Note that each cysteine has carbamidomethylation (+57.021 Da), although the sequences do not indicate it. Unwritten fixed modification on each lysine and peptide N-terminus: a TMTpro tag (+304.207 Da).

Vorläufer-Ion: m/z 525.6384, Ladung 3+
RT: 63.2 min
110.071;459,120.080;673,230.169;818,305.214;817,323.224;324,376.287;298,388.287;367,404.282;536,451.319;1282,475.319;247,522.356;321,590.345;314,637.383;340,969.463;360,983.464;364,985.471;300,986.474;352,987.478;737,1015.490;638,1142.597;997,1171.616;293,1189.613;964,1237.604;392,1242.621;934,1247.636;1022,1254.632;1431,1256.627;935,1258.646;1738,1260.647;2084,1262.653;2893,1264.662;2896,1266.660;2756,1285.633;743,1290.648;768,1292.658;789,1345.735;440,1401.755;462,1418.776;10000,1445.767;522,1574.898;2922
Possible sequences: unassigned
Precursor neutral mass: 1573.893 Da

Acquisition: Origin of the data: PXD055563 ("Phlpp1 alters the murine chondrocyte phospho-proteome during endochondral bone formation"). Organism: Mus musculus. Recorded for this sample: material: chondrocytes; extract: total protein (unenriched); fraction: 02. Protease used: trypsin. MS/MS acquired on Orbitrap Fusion Lumos.